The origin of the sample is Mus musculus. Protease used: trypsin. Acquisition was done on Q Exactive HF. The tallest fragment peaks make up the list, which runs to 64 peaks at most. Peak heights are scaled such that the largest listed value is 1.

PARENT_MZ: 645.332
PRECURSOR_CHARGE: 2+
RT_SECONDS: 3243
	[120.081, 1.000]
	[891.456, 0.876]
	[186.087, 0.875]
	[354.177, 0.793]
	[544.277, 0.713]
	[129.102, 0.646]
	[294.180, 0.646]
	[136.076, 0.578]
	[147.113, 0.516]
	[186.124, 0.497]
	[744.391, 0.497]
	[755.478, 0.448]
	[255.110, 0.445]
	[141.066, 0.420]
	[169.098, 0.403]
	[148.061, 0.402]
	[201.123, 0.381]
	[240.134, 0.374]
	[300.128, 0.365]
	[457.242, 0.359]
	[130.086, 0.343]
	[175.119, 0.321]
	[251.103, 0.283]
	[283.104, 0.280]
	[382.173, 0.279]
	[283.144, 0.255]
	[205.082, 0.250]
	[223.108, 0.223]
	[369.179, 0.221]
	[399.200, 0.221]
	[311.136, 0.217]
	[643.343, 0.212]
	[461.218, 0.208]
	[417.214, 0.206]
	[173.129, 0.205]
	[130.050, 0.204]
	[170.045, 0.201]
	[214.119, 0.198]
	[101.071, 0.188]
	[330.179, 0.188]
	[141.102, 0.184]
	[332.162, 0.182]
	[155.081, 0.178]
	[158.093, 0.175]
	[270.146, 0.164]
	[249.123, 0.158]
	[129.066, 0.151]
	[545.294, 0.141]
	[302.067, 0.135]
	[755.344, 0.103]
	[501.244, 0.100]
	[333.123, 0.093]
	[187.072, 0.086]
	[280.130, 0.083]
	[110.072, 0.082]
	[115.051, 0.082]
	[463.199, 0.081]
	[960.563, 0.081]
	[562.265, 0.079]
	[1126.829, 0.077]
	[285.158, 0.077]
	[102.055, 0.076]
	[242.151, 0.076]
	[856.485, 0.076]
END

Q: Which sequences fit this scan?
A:
* GGANVFTVSYFK, 99%

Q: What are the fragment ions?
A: 147.113 (y1), 294.180 (y2), 457.242 (y3), 544.277 (y4), 643.343 (y5), 744.391 (y6), 891.456 (y7), 115.051 (b2), 186.087 (b3), 300.128 (b4), 399.200 (b5), 129.102 (y1-H2O), 130.086 (y1-NH3), 283.104 (b4-NH3), 382.173 (b5-NH3), 158.093 (a3), 101.071 (int(GA-CO)), 129.066 (int(GA)), 173.129 (int(TV-CO)), 186.124 (int(NV-CO)), 201.123 (int(TV)), 214.119 (int(NV)), 223.108 (int(SY-CO)), 249.123 (int(FT)), 251.103 (int(SY)), 283.144 (int(YF-CO)), 285.158 (int(ANV)), 311.136 (int(YF)), 120.081 (immonium F), 136.076 (immonium Y)